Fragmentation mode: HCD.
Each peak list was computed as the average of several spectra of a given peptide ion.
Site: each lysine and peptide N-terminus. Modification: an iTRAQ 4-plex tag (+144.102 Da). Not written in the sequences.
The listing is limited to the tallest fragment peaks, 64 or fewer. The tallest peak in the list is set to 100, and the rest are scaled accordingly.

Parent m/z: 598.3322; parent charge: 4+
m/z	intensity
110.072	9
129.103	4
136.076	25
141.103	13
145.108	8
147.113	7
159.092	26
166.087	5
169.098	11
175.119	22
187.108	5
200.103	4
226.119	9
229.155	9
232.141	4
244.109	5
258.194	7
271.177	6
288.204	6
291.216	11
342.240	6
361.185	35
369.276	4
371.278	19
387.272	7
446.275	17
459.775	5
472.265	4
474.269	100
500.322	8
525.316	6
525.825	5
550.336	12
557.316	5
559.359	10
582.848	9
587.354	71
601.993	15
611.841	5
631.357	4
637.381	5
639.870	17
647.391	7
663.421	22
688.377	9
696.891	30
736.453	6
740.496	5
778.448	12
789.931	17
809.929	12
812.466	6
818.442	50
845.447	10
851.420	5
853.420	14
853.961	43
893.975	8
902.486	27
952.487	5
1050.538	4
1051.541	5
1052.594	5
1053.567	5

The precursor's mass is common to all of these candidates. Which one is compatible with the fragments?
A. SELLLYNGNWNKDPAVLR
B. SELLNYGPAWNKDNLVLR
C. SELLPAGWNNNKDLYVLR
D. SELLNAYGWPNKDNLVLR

Option: C; peptide: SELLPAGWNNNKDLYVLR. The number of matched b and y ions is 9 for A, 10 for B, 20 for C and 11 for D.

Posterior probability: 0.99
Ions assigned: 175.119 -> y1 | 288.204 -> y2 | 387.272 -> y3 | 550.336 -> y4 | 663.421 -> y5 | 778.448 -> y6 | 525.825 -> y7++ | 582.848 -> y8++ | 639.870 -> y9++ | 696.891 -> y10++ | 789.931 -> y11++ | 818.442 -> y12++ | 853.961 -> y13++ | 902.486 -> y14++ | 601.993 -> y14+++ | 232.141 -> b1 | 361.185 -> b2 | 474.269 -> b3 | 587.354 -> b4 | 812.466 -> b7 | 271.177 -> y2-NH3 | 631.357 -> y9-NH3++ | 688.377 -> y10-NH3++ | 809.929 -> y12-NH3++ | 845.447 -> y13-NH3++ | 893.975 -> y14-NH3++ | 446.275 -> a3 | 559.359 -> a4 | 141.103 -> int PA-CO | 169.098 -> int PA | 226.119 -> int PAG | 244.109 -> int GW | 136.076 -> imm(Y) | 159.092 -> imm(W) | 145.108 -> intact tag